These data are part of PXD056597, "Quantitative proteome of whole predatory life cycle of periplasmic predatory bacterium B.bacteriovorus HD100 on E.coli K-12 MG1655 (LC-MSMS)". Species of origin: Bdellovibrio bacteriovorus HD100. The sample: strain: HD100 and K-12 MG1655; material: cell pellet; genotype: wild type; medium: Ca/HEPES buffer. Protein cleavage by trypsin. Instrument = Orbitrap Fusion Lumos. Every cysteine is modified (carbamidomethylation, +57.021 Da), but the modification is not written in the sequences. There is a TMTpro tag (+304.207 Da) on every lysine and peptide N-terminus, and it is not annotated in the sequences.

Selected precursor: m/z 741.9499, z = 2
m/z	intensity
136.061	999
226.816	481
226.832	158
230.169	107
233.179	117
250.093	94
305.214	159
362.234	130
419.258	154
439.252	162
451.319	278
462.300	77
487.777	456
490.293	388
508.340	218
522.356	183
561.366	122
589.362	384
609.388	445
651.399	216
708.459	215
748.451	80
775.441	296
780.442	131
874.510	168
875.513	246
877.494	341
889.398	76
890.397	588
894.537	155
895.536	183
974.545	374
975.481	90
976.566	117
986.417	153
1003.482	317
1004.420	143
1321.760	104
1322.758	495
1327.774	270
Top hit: GQVWVTGK - 0.99
Mods: only the fixed ones
Calculated mass: 1481.8851 Da
Error: +0.1 ppm
Share of listed intensity explained: 31%
Cleavages seen: 7 of 7
Precursor neutral mass: 1481.885 Da
Annotated peaks: 305.21 -> cleaved tag; 362.23 -> b1+; 451.32 -> y1+; 462.30 -> a2+; 490.29 -> b2+; 508.34 -> y2+; 561.37 -> a3+; 589.36 -> b3+; 609.39 -> y3+; 708.46 -> y4+; 775.44 -> b4+; 874.51 -> b5+; 894.54 -> y5+